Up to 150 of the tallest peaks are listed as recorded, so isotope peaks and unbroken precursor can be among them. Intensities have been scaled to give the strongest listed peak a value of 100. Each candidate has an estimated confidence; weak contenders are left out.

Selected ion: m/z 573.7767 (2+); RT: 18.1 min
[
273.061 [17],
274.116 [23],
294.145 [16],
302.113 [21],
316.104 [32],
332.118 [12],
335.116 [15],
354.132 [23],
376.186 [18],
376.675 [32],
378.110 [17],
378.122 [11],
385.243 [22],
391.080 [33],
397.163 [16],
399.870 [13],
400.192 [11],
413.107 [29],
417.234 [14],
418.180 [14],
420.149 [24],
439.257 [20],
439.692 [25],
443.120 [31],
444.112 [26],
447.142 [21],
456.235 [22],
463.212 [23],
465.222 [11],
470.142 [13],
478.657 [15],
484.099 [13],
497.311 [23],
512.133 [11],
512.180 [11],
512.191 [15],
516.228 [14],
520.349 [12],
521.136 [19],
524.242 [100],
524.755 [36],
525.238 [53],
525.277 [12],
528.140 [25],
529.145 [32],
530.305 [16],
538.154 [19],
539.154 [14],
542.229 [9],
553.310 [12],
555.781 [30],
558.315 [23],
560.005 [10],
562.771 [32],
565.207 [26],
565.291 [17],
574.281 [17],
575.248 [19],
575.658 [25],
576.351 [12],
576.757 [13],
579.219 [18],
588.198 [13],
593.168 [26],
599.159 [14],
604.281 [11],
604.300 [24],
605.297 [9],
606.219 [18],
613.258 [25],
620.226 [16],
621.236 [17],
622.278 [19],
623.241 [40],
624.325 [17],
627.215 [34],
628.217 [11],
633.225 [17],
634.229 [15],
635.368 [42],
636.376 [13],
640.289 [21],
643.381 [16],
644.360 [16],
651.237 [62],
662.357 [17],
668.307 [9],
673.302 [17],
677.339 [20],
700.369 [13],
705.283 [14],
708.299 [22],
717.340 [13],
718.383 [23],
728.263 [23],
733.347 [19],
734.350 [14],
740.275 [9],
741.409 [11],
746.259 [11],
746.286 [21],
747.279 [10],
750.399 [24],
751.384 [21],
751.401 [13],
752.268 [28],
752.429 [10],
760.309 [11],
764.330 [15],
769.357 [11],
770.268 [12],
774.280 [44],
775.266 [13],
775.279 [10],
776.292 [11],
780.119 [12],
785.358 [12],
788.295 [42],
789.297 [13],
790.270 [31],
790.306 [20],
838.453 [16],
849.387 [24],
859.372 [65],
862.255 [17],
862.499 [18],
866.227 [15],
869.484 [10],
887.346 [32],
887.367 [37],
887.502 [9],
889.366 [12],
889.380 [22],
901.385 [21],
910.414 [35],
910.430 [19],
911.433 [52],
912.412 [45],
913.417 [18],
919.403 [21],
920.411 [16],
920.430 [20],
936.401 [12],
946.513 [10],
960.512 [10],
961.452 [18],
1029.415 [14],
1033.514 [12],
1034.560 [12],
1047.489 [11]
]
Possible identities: {"VHC[Carbamidomethyl]N[Deamidated]DFLIK": 0.90}
PTMs: carbamidomethylation on C3 and deamidation on N4
Molecular formula: C51H79N13O15S
Calculated monoisotopic mass: 1145.5539 Da
Precursor error: -13.1 ppm
Cleavages seen: 7 of 8
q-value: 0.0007
Residues whose order the peaks leave open: I8-K9
Peaks accounted for:
y8^2 524.242
a7 859.372
b6 774.280
y5 635.368
b7 887.367
b5 627.215
y6 750.399
a6 746.286
y7 910.430
b3 397.163
b4 512.191
y5 isotope 636.376
y6 isotope 751.401
y4 520.349
y8 1047.489
b5 isotope 628.217
b6 isotope 775.279

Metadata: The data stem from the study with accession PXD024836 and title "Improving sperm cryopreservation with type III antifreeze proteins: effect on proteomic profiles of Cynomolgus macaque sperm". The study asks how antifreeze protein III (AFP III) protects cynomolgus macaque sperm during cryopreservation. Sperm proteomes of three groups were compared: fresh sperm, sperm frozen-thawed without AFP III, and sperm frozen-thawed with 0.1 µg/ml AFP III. Conditions of this sample: organism: Macaca fascicularis; material: sperm. Protease: trypsin. The data come from timsTOF Pro.